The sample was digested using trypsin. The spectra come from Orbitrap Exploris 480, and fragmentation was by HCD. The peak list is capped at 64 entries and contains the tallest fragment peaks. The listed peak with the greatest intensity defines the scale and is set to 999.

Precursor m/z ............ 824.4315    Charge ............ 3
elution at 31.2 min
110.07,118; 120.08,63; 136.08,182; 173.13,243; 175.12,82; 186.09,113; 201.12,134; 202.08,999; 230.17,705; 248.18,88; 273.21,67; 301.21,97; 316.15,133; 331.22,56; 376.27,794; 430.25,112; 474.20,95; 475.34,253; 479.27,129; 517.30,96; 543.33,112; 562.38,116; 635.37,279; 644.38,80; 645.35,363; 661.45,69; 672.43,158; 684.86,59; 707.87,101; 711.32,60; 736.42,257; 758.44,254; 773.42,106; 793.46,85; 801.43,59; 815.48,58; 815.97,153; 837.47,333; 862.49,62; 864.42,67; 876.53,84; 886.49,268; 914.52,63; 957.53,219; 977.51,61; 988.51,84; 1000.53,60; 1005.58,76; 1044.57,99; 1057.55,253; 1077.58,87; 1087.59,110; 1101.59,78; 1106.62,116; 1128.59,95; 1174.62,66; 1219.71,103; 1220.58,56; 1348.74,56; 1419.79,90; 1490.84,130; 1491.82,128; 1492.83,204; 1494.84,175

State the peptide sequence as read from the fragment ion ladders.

Since the precursor at m/z 824.4315 has charge 3+, its neutral mass is 2470.273 Da.

y ions: C-terminus first, starting mass water plus a proton (19.018):
y1 376.27: +357.25 = K(+229.16)
y2 475.34: +99.07 = V
y3 635.37: +160.03 = C(+57.02)
y4 736.42: +101.05 = T
y5 837.47: +101.05 = T
y6 1000.53: +163.06 = Y
y7 1057.55: +57.02 = G
y8 1128.59: +71.04 = A
Interval from the last y ion to the full peptide (MH+): 1342.69 = an unresolved gap

Series: b; read from: N-terminus; start: a proton (1.007):
b1 331.22: +330.21 = T with the terminal +229.16
b2 517.30: +186.08 = W
b3 645.35: +128.05 = Q
b4 758.44: +113.09 = L/I
b5 886.49: +128.05 = Q
b6 957.53: +71.04 = A
b7 1044.57: +87.04 = S
b8 1101.59: +57.02 = G

From b 1101.59, y 1128.59 and the neutral mass: 242.11 = tentatively E + L/I, or N + Q, order unknown

Sequence with mass gaps: (tmt)-TWQLQASG<242.11>AGYTTC(cam)VK(tmt). Leu and Ile weigh the same, so both are written L.

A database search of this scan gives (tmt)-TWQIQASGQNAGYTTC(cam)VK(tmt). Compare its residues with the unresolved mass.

242.11 = QN (calculated 242.102)
Calculated mass 2470.268 Da; observed 2470.273 Da.

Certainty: 99%
Annotated peaks: 376.27 [y(1)+], 230.17 [tag ion], 645.35 [b(3)+], 837.47 [y(5)+], 635.37 [y(3)+], 886.49 [b(5)+], 736.42 [y(4)+], 758.44 [b(4)+], 1057.55 [y(7)+], 475.34 [y(2)+], 957.53 [b(6)+], 136.08 [imm(Y)], 1044.57 [b(7)+], 517.30 [b(2)+], 1128.59 [y(8)+], 1101.59 [b(8)+], 1000.53 [y(6)+], 331.22 [b(1)+]